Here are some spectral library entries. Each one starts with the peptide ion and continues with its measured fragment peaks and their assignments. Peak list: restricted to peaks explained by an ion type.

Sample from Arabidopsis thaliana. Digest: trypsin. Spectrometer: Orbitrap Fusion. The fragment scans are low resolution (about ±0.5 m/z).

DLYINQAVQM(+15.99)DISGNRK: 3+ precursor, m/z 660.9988
135.99   41 Y immonium
201.09   100 a2+
561.28   39 y5+
582.64   28 y10++
681.64   27 y12++
738.81   40 y13++
795.62   51 y14++
936.49   30 y8+
1064.50   48 y9+
Assignment confidence: near certain

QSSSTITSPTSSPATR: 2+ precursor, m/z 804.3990
175.02   8 y1+
198.07   6 b2-H2O+
216.16   11 b2+
408.87   6 y8++
444.34   10 y4+
775.44   6 b8-NH3+
795.54   44 precursor-H2O++
799.35   5 y8-NH3+
816.43   73 y8+
817.42   24 y8+ 13C
903.42   50 y9+
904.45   14 y9+ 13C
1004.47   100 y10+
1005.50   65 y10+ 13C
1117.59   28 y11+
1118.57   19 y11+ 13C
1218.66   16 y12+
1219.69   8 y12+ 13C
1305.77   14 y13+
1306.61   11 y13+ 13C
1392.72   16 y14+
1393.74   7 y14+ 13C
Assignment confidence: near certain

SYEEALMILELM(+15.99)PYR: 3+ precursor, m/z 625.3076
136.10   11 Y immonium
175.09   17 y1+
223.08   88 a2+
251.05   19 b2+
380.20   12 b3+
418.21   22 y3-NH3+
435.29   96 y3+
436.22   23 y3+ 13C
491.18   12 b4-H2O+
562.22   27 b5-H2O+
580.21   27 b5+
582.32   50 y4+
583.29   14 y4+ 13C
675.30   28 b6-H2O+
693.27   43 b6+
694.31   18 b6+ 13C
695.36   66 y5+
696.33   21 y5+ 13C
806.37   27 y6-H2O+ or b7-H2O+
824.36   100 y6+ or b7+
919.50   11 y7-H2O+ or b8-H2O+
937.46   79 y7+ or b8+
1050.55   28 y8+ or b9+
Assignment confidence: near certain

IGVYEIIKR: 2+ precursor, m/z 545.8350
136.08   28 Y immonium
171.08   37 b2+
175.19   26 y1+
399.29   31 y3-NH3+
411.25   43 y6++
416.33   30 y3+
489.54   34 y8++
529.33   40 y4+
537.10   23 precursor-H2O++
658.43   46 y5+
821.53   100 y6+
822.51   48 y6+ 13C
920.54   25 y7+
977.63   69 y8+
978.54   41 y8+ 13C
Assignment confidence: near certain

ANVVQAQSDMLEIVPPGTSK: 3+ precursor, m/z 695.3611
186.06   10 b2+
285.10   20 b3+
293.79   7 y6++
384.11   7 b4+
489.40   18 y5+
568.26   8 y6-H2O+
583.39   8 b6+
586.32   100 y6+
587.44   30 y6+ 13C
685.41   24 y7+
686.32   10 y7+ 13C
913.40   12 b9+
927.54   9 y9+
1040.51   7 y10+
1044.46   11 b10+
1045.40   7 b10+ 13C
Assignment confidence: near certain